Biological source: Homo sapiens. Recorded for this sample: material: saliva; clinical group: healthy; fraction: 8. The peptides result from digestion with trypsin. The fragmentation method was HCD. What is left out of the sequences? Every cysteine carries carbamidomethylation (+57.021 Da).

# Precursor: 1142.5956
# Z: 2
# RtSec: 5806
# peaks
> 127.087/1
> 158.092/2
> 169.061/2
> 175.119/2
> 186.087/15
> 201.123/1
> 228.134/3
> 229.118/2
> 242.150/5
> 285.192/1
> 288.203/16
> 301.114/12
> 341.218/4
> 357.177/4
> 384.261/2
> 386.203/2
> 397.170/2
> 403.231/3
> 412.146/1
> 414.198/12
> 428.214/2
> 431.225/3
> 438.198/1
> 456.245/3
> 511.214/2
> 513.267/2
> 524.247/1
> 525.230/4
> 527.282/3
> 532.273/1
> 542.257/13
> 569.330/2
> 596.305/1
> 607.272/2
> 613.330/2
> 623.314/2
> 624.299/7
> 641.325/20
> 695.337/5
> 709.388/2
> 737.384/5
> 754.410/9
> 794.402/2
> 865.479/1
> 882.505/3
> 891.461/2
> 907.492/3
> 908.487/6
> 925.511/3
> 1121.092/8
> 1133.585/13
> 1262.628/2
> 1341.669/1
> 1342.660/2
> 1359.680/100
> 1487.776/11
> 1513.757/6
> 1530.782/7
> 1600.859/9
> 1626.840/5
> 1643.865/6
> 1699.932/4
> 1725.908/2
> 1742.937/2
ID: NADLQVLK[Carbamyl]PEPELVYEDLR [almost certain]
Calculated mass: 2283.1747 Da
Precursor mass error: +0.9 ppm
Explained intensity: 85%
Source protein: Polymeric immunoglobulin receptor (PIGR, P01833)
Protein positions: 232-250
Protein's organism: Homo sapiens
Measured neutral mass: 2283.177 Da
Order not shown by the fragments: N1-A2, P11-E12
Identified fragments: a2 (158.092), b2-NH3 (169.061), y1 (175.119), b2 (186.087), internal DL-CO (201.123), internal QV (228.134), internal DL (229.118), internal LQ (242.150), internal LK[Carbamyl] (285.192), y2 (288.203), b3 (301.114), internal LQV (341.218), internal DLQ (357.177), internal VLK[Carbamyl] (384.261), y3-NH3 (386.203), b4-NH3 (397.170), y3 (403.231), b4 (414.198), internal ADLQ (428.214), internal DLQV (456.245), b5-H2O (524.247), b5-NH3 (525.230), y4 (532.273), b5 (542.257), a6 (613.330), b6-H2O (623.314), b6-NH3 (624.299), b6 (641.325), y5 (695.337), b7-NH3 (737.384), b7 (754.410), y6 (794.402), y7 (907.492), b8-NH3 (908.487), b8 (925.511), y9 (1133.585), y10 (1262.628), y11-H2O (1341.669), y11-NH3 (1342.660), y11 (1359.680), y12-NH3 (1513.757), y12 (1530.782), y13-NH3 (1626.840), y13 (1643.865), y14-NH3 (1725.908), y14 (1742.937)